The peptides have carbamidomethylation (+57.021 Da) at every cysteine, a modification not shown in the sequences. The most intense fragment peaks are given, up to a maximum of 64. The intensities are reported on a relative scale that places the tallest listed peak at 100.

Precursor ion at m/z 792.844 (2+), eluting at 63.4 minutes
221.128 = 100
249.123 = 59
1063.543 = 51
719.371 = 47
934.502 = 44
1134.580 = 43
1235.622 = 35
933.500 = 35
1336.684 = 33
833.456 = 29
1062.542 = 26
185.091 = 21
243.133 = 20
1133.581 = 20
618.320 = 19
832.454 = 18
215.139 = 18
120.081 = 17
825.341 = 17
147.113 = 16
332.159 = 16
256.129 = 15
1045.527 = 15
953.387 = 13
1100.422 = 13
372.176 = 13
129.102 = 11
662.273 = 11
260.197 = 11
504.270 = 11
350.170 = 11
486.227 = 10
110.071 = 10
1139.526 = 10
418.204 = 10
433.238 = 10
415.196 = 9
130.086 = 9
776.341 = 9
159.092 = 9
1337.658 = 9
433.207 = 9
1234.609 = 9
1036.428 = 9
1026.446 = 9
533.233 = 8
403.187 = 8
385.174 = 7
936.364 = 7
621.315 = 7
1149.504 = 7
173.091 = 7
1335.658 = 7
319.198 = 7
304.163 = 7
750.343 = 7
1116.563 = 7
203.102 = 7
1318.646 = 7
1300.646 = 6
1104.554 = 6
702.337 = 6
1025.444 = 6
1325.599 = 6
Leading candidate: LEELM(ox)QYEDNER
Probability: 0.90
Modified residues: oxidation on M5
Molecular formula: C65H101N17O27S
Share of listed intensity explained: 14%
Cleavages seen: 9 of 11
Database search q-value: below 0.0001
Neutral mass: 1583.673 Da
Fragment assignments: [(215.139, "a2"), (243.133, "b2"), (304.163, "y2"), (372.176, "b3"), (418.204, "y3"), (533.233, "y4"), (662.273, "y5"), (825.341, "y6"), (936.364, "y7-NH3"), (953.387, "y7"), (1036.428, "y8-CH4SO"), (1100.422, "y8")]

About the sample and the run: Digestion protease: trypsin. Dissociation method: HCD.